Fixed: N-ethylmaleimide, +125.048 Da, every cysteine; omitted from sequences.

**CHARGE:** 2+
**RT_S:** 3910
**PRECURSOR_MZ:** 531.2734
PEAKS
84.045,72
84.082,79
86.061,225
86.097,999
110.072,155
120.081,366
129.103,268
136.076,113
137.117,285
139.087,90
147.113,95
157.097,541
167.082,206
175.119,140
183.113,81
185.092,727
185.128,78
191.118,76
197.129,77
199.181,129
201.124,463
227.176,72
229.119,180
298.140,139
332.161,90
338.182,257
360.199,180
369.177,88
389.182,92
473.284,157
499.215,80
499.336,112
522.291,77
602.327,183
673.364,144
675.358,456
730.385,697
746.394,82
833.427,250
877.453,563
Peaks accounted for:
mz,ion
84.045,immonium E-18
86.061,a1
86.097,immonium L/I
120.081,immonium F
157.097,a2
167.082,b2-18
175.119,y1
185.092,b2
332.161,b3
360.199,y3
389.182,b4
473.284,y4
602.327,y5
673.364,y6
730.385,y7
877.453,y8
Top hit: (+42.01)-AAFGAEIGQR - 0.85 or another sequence or form - 0.15
PTMs: acetylation on the N-terminus
Theoretical neutral mass: 1060.5302 Da
Error: +2.0 ppm
Intensity explained: 59%
Cleavages seen: 7 of 9
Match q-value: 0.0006
Observed mass: 1060.532 Da

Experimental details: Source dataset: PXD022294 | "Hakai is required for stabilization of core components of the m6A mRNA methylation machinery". In terms of species, the sample is from Drosophila melanogaster. Peptides were produced with trypsin as the protease. Fragmentation: HCD; instrument: Q Exactive Plus.